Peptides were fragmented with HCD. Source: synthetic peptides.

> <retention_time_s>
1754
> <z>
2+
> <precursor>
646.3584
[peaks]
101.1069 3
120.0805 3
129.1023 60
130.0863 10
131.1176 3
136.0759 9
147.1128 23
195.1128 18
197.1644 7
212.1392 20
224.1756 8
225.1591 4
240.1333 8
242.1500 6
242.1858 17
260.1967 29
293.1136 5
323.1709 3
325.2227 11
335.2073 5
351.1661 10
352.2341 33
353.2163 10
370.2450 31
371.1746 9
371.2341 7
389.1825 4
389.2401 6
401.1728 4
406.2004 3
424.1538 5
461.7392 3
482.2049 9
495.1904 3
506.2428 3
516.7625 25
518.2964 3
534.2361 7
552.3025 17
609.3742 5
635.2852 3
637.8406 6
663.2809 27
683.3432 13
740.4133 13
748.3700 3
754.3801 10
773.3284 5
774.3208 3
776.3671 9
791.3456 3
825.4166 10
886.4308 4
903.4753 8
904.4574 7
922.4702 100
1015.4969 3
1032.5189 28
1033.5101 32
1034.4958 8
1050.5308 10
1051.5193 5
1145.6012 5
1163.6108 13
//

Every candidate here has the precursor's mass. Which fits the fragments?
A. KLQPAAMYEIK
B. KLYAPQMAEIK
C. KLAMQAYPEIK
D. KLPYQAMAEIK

(A)
Totals of matched b and y ions: 19 for A, 10 for B, 10 for C and 10 for D.

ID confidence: 99%
Identified fragments: {"y8": 922.4702, "y1-18": 129.1023, "b3-18": 352.2341, "y9-17": 1033.5101, "b3": 370.2450, "y2": 260.1967, "b9": 1032.5189, "int(PAAMYE)": 663.2809, "b9^2": 516.7625, "y1": 147.1128, "y4": 552.3025, "b2": 242.1858, "y5": 683.3432, "y10": 1163.6108, "b7": 740.4133, "y1-17": 130.0863, "y7": 825.4166, "y9": 1050.5308, "b3-17": 353.2163, "y6": 754.3801, "int(PAAM)": 371.1746, "imm. Y": 136.0759, "int(PAA)": 240.1333, "b2-18": 224.1756, "b8": 903.4753, "y8-18": 904.4574, "int(PAAMY)": 534.2361, "int(LQ)": 242.1500, "precursor-17^2": 637.8406, "y3": 389.2401, "int(YE)": 293.1136, "int(MYE)": 424.1538, "b10": 1145.6012, "b6": 609.3742, "b2-17": 225.1591, "b9-17": 1015.4969, "int(AMYE)": 495.1904, "a1": 101.1069, "y8^2": 461.7392, "int(YEI)": 406.2004}